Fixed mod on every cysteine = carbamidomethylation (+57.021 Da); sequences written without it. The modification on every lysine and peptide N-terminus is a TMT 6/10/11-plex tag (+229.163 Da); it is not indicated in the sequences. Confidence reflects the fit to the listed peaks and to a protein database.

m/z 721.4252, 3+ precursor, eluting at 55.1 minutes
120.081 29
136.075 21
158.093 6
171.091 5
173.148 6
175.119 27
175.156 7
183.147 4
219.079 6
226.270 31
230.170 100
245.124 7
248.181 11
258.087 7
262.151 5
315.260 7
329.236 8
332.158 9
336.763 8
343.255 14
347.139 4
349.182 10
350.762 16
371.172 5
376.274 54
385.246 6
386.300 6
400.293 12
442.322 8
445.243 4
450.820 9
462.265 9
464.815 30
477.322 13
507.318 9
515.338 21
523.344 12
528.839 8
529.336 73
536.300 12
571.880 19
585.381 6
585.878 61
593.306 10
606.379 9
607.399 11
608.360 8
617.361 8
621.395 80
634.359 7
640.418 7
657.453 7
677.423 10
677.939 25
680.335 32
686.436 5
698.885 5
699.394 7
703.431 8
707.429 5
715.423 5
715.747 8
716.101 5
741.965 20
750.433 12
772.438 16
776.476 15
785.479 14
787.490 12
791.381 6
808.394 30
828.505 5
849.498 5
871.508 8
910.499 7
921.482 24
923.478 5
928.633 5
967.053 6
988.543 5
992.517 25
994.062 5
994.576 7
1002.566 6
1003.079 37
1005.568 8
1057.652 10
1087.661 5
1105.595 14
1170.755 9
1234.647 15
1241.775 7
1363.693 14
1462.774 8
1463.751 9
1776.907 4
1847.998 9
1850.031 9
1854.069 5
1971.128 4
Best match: LKVEELALQSMISSR
ID confidence: confident, 99%
Modifications: only the fixed ones
Monoisotopic mass: 2161.2546 Da
Precursor error: -0.4 ppm
Bond coverage: 14 of 14
Source protein: snRNA-activating protein complex subunit 5 (SNAPC5, O75971)
Location: 29-43
Taxon: Homo sapiens
Observed mass: 2161.254 Da
Assigned peaks:
158.093: y1-17
175.119: y1
219.079: int. SM
230.170: tag ion
245.124: y2-17
262.151: y2
315.260: a1
332.158: y3-17
343.255: b1
347.139: int. QSM
349.182: y3
350.762: b2^2+
400.293: b3^2+
445.243: y4-17
462.265: y4
464.815: b4^2+
529.336: b5^2+
585.878: b6^2+
593.306: y5
621.395: b7^2+
677.939: b8^2+
680.335: y6
715.423: precursor-18^3+
715.747: precursor-17^3+
741.965: b9^2+
776.476: b10-18^2+
785.479: b10^2+
791.381: y7-17
808.394: y7
910.499: y14^2+
921.482: y8
928.633: b4
992.517: y9
994.576: b14^2+
1057.652: b5
1105.595: y10
1170.755: b6
1234.647: y11
1241.775: b7
1363.693: y12
1462.774: y13
1971.128: b14-17

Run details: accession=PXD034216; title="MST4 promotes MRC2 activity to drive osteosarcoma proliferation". The sample was taken from Homo sapiens. Experimental condition: strain: SaOS-2; material: osteosarcoma cells; tmt mix: MST4 overexpression and empty vector control, three replicates each. Digestion was done with trypsin. Instrument used: Orbitrap Fusion. Fragmentation used: HCD.